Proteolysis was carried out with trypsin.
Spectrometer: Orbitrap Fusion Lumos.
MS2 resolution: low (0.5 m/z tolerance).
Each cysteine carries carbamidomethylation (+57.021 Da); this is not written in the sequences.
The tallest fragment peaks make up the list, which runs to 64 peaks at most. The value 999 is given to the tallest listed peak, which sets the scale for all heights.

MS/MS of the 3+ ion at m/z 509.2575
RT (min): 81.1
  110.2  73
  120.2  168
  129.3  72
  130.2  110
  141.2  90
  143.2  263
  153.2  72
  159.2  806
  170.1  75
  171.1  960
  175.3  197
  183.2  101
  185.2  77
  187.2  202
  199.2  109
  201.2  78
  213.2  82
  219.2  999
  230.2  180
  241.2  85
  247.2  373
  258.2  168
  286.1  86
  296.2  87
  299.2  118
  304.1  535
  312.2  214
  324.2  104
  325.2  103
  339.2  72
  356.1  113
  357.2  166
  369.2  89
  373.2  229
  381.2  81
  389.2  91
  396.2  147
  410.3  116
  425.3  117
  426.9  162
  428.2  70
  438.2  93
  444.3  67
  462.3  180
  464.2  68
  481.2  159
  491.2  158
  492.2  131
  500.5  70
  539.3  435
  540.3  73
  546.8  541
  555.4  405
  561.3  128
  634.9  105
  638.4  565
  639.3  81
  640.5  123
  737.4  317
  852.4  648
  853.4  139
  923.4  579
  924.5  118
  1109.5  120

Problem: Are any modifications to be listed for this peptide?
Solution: The answer is no.

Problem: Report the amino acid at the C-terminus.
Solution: Arginine, symbol R.

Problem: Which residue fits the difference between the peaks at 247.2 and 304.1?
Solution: The gap equals 56.9 and corresponds to glycine (G), which has a residue mass of 57.0.

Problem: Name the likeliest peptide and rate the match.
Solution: DMGIWADVVNLHR (confidence 0.99)

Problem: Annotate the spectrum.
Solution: 110.2 -> imm H | 159.2 -> imm W | 175.3 -> y1 | 213.2 -> y3^2+ | 219.2 -> a2 | 247.2 -> b2 | 286.1 -> b3-H2O | 304.1 -> b3 | 312.2 -> y2 | 369.2 -> y6^2+ | 389.2 -> a4 | 425.3 -> y3 | 426.9 -> y7^2+ | 462.3 -> y8^2+ | 539.3 -> y4 | 540.3 -> y4 13C | 555.4 -> y9^2+ | 638.4 -> y5 | 639.3 -> y5 13C | 640.5 -> y11^2+ | 737.4 -> y6 | 852.4 -> y7 | 853.4 -> y7 13C | 923.4 -> y8 | 924.5 -> y8 13C | 1109.5 -> y9

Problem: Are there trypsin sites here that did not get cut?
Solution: Zero missed sites.